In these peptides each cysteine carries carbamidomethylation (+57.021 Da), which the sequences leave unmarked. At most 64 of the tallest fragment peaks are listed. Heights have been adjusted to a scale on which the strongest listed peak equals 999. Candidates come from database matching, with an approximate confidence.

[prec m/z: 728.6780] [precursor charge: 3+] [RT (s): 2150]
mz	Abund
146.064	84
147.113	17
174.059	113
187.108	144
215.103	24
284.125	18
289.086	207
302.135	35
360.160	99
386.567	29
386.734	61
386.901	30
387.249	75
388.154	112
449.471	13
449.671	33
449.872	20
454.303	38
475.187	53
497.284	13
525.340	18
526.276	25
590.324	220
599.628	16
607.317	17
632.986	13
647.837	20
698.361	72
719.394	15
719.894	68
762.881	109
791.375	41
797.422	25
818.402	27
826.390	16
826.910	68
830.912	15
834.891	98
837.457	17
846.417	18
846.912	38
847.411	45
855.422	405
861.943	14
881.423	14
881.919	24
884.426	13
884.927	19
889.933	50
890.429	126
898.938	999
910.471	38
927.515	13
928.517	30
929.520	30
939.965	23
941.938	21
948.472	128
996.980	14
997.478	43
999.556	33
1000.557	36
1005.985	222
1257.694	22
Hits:
#1 (ac)-MDVSGQETDWRSTAFRQK - 0.99
Modifications: acetylation on the N-terminus
Mass error: +2.6 ppm
Explained intensity: 79%
Backbone bonds with an ion: 12 of 17
From protein: Mediator of RNA polymerase II transcription subunit 15 (MED15, Q96RN5)
Taxon: Homo sapiens
Neutral mass: 2183.012 Da
Order taken from the database: S12-Q17
Annotated peaks: a1 = 146.064, y1 = 147.113, b1 = 174.059, internal VS = 187.108, internal DV = 215.103, internal DVS-H2O = 284.125, b2 = 289.086, internal DVS = 302.135, a3 = 360.160, b3 = 388.154, b4 = 475.187, y8++ = 497.284, y9++ = 590.324, y15+++ = 599.628, y10++ = 647.837, y11++ = 698.361, y12++ = 762.881, y13-NH3++ = 818.402, y13++ = 826.910, y7 = 837.457, y14-H2O++ = 846.417, y14-NH3++ = 846.912, y14-NH3++ M+1 = 847.411, y14++ = 855.422, y15-H2O++ = 889.933, y15-NH3++ = 890.429, y15++ = 898.938, y16-NH3++ = 939.965, y16++ = 948.472, y17-H2O++ = 996.980, y17-NH3++ = 997.478, y17++ = 1005.985

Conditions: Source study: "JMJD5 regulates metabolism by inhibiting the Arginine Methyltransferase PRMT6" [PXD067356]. Species listed for the study: Homo sapiens and Mus musculus. Sample details: genotype: JMJD5 wild type. The peptides result from digestion with trypsin. Instrument = Orbitrap Fusion Lumos; fragmentation = HCD.